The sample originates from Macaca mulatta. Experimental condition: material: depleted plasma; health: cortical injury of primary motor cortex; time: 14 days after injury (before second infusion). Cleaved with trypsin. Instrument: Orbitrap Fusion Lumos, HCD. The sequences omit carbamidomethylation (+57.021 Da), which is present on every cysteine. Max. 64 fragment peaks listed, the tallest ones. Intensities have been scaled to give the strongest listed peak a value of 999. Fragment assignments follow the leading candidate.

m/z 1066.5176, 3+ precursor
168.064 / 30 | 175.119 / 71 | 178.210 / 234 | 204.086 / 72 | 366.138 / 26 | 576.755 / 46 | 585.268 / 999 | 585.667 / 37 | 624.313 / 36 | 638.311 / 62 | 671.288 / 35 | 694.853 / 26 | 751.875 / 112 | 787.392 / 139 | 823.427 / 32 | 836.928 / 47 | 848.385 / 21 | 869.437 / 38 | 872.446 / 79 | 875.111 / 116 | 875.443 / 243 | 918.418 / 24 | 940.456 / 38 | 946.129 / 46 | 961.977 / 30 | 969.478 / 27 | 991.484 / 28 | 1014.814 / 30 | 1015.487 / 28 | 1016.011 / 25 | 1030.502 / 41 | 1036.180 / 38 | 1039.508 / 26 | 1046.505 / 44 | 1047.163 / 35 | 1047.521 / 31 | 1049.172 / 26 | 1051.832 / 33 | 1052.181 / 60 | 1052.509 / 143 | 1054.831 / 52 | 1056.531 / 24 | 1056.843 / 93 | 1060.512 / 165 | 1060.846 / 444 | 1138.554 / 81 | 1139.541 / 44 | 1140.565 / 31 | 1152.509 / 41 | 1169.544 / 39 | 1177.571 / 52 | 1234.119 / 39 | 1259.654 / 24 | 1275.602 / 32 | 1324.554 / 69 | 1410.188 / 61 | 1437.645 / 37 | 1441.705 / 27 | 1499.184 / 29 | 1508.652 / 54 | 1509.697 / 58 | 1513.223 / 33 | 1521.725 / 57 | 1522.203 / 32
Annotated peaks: 585.268 -> y9^2; 1060.846 -> p-NH3^3; 1060.512 -> p-H2O^3; 787.392 -> b14^2; 751.875 -> b13^2; 1138.554 -> b10; 872.446 -> b16^2; 175.119 -> y1; 1324.554 -> y11-NH3; 638.311 -> b11^2; 1508.652 -> y13-NH3; 1177.571 -> y20^2; 836.928 -> b15^2; 576.755 -> y9-NH3^2; 1030.502 -> y18^2; 1152.509 -> y9-NH3; 1234.119 -> y21^2; 1169.544 -> y9; 1437.645 -> y12-NH3; 671.288 -> y11^2; 1275.602 -> b11; 1140.565 -> b22^2; 961.977 -> y17^2; 991.484 -> b9; 694.853 -> b12^2; 918.418 -> y6
Shortlist:
1. SSTSPDRIFFHLNAVALGDGGHYTCRYR (very strong, 99%)
Modified residues: only the fixed ones; Elemental formula: C140H209N43O42S; Matched intensity: 58%; Backbone bonds with an ion: 14 of 27; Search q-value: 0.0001; From protein: Alpha-1-B glycoprotein (A1BG, F7FJQ0); Position in protein: 303-330; Protein's organism: Macaca mulatta; Neutral mass: 3196.531 Da; Order not shown by the fragments: S1-R7, G18-D19, G20-H22, Y23-Y27